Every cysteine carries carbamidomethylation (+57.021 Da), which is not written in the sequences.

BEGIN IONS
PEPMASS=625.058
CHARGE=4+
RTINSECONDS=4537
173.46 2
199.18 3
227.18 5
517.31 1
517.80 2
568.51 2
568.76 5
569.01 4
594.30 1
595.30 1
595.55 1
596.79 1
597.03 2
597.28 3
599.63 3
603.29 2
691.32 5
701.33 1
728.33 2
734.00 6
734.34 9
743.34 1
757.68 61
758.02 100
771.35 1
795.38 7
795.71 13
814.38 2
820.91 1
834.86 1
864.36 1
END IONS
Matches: {"ILAQCDSSSREYEEVQAVERK": "90%"}
Mods: only the fixed ones | Chemical formula: C103H169N31O39S | Calculated mass: 2496.1915 Da | Matched intensity: 90% | Bonds covered: 6 of 20 | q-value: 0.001 | Stretches of unproven order: C5-D6, S7-E14, V15-K21
Peak labels: a2 = 199.18; b2 = 227.18; y19++++ = 568.51; y19++++ iso1 = 568.76; y19++++ iso2 = 569.01; y15+++ = 599.63; y17+++ = 691.32; b6 = 701.33; y18+++ = 734.00; y18+++ iso1 = 734.34; y19+++ = 757.68; y19+++ iso1 = 758.02; y20+++ = 795.38; y20+++ iso1 = 795.71; b14++ = 834.86

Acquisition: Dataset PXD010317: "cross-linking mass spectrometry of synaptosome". The analysed material came from Mus musculus. Experimental condition: run type: fraction series; strain: C57BL/6; material: hippocampus; extract: synaptosome fraction; treatment: DSSO cross-linking; fraction: SCX fraction 17. The peptides come from proteins digested with trypsin. Fragmentation was carried out by CID, with LTQ Orbitrap Elite as the instrument.